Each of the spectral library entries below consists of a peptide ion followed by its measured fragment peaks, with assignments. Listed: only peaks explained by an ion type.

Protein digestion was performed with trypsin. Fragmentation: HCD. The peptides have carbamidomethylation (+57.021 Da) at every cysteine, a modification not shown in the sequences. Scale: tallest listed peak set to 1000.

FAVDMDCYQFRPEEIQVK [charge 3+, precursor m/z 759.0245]
1) 219.113 = 1000 (b2)
2) 191.118 = 828 (a2)
3) 979.444 = 555 (y15 2+)
4) 1028.978 = 307 (y16 2+)
5) 921.931 = 293 (y14 2+)
6) 856.411 = 269 (y13 2+)
7) 798.896 = 251 (y12 2+)
8) 246.181 = 246 (y2)
9) 374.240 = 137 (y3)
10) 1064.492 = 133 (y17 2+)
11) 247.075 = 125 (DM internal)
12) 357.213 = 122 (y3-NH3)
13) 487.324 = 110 (y4)
14) 219.082 = 109 (DM-CO internal)
15) 215.103 = 102 (VD internal)
16) 286.140 = 102 (AVD internal)
17) 842.469 = 99 (y7)
18) 356.230 = 91 (y3-H2O)
19) 433.207 = 87 (b4)
20) 362.102 = 86 (DMD internal)
21) 1145.625 = 82 (y9)
22) 242.150 = 82 (IQ internal)
23) 998.573 = 76 (y8)
24) 187.108 = 72 (VD-CO internal)
25) 318.180 = 67 (b3)
26) 356.146 = 65 (PEE internal)
27) 1273.701 = 64 (y10)
Probability: 99%